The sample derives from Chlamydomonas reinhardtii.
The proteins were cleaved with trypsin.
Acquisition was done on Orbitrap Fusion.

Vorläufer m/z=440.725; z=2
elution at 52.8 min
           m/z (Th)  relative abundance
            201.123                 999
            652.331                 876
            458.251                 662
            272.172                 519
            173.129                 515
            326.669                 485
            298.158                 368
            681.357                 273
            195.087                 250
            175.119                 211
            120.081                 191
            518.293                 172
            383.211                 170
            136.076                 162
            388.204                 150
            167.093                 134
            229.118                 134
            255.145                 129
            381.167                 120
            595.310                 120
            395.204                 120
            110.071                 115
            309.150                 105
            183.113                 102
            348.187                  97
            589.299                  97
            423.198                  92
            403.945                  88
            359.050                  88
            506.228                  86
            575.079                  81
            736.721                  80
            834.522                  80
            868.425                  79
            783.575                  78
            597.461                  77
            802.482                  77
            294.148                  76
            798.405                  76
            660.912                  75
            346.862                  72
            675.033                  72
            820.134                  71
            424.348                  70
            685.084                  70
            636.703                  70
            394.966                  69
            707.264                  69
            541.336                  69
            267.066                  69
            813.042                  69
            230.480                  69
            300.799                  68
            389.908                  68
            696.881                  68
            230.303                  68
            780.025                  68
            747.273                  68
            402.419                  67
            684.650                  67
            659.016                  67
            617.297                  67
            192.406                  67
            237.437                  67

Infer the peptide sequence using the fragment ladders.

The neutral mass is 879.435 Da for the 2+ precursor at m/z 440.725.

y ladder (C-terminus first), start = water + proton (19.018):
y1 175.119: +156.101 = R
y2 272.172: +97.053 = P
y3 458.251: +186.079 = W
y4 595.310: +137.059 = H
y5 652.331: +57.021 = G
The last y ion falls 228.11 short of MH+, which corresponds to a gap consistent with D + L/I, or E + V, or M + P

Take a proton (1.007) as the start and read the b series from the N-terminus:
b2 229.118: +228.111 = a gap consistent with D + L/I, or E + V, or M + P
b4 423.198: +194.080 = a gap consistent with G + H
Gap from the last b ion to MH+ - H2O: 439.23 = a stretch of undetermined residues

From these steps alone: <228.111>GHWPR.

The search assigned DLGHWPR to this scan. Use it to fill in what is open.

228.111 Da is DL, whose residues add up to 228.111.
Total: 879.435 Da calculated, 879.435 Da from the precursor.

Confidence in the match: 0.99
Peaks accounted for:
110.071  Imm-H
167.093  internal-GH-CO
175.119  y1
195.087  internal-GH
201.123  a2
229.118  b2
255.145  y2-NH3
272.172  y2
298.158  y4(2+)
326.669  y5(2+)
381.167  internal-GHW
383.211  y6(2+)
395.204  a4
423.198  b4
458.251  y3
595.310  y4
652.331  y5